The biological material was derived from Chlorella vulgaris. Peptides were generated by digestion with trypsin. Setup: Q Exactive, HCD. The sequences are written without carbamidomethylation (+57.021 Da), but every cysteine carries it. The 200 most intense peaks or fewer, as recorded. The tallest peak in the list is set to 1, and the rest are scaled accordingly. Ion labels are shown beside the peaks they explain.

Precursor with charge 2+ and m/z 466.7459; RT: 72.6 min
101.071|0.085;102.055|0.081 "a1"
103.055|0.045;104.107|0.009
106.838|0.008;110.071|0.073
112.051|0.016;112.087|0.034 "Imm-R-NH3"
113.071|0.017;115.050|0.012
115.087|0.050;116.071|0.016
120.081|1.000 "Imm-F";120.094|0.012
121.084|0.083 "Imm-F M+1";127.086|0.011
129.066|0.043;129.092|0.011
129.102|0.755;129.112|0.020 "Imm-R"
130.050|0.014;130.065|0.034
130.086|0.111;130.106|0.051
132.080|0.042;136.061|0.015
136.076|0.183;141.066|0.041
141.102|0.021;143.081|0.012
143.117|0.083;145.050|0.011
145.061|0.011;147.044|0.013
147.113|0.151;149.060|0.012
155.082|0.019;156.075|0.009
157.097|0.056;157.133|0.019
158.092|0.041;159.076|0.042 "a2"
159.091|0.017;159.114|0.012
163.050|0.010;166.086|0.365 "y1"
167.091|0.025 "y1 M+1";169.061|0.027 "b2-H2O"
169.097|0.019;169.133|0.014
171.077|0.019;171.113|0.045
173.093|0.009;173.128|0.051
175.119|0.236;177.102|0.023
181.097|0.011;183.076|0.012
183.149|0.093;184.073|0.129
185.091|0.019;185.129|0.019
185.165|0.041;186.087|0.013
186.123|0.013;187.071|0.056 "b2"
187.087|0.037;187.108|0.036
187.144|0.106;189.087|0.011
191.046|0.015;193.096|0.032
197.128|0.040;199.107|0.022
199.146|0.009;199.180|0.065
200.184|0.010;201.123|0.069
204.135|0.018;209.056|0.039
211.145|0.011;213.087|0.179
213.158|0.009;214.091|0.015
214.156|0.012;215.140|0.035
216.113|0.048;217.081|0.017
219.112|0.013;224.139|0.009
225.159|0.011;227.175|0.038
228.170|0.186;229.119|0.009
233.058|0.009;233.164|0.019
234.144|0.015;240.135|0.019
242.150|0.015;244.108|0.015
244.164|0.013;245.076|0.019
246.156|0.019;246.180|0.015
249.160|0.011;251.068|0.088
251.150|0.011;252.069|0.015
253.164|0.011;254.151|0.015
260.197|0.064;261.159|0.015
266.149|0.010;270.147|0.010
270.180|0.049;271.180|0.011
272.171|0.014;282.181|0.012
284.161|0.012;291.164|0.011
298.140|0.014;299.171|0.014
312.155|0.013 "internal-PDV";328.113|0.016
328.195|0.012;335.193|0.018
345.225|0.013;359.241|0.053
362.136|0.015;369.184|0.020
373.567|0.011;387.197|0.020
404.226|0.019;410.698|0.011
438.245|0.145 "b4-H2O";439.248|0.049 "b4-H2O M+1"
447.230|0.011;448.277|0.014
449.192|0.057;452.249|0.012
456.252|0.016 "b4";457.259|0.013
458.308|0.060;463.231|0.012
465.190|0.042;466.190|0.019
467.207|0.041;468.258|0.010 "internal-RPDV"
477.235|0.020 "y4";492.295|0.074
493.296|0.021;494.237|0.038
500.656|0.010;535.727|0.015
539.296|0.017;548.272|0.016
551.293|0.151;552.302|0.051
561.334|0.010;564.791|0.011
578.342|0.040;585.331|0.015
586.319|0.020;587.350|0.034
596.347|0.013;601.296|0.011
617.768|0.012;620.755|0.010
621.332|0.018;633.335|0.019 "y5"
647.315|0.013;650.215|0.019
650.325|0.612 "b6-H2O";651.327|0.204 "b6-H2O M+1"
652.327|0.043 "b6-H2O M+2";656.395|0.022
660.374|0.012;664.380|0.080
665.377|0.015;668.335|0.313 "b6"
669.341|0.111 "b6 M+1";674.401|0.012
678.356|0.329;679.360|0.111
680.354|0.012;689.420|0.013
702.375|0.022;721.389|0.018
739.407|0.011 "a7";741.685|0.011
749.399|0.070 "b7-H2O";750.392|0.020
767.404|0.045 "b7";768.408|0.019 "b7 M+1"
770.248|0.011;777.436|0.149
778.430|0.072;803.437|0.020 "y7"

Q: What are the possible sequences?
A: EGIRPDVF (confident)

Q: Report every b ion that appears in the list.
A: b2, b4, b6 and b7.

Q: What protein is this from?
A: adenylate kinase (D9Q98_002609, A0A9D4TTV2), residues 40 to 47.